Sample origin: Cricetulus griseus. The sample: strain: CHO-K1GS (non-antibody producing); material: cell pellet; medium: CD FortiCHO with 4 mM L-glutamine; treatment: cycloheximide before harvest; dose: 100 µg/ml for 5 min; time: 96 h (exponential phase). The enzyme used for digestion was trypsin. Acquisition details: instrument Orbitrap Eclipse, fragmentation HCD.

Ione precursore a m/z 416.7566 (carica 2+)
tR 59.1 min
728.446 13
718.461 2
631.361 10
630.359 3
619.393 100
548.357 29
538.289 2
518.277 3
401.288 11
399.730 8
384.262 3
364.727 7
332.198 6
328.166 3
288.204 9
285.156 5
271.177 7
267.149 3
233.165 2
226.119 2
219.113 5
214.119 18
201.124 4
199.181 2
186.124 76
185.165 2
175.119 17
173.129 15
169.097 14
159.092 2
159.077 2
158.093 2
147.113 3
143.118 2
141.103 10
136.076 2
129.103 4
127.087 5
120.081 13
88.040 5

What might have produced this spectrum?
NVAFILR, probability 0.99

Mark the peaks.
120.081 F immonium, 158.093 y1-NH3, 175.119 y1, 186.124 a2, 214.119 b2, 219.113 int(AF), 267.149 b3-H2O, 271.177 y2-NH3, 285.156 b3, 288.204 y2, 332.198 int(AFI), 384.262 y3-NH3, 401.288 y3, 548.357 y4, 619.393 y5, 718.461 y6

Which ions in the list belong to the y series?
y1, y2, y3, y4, y5 and y6.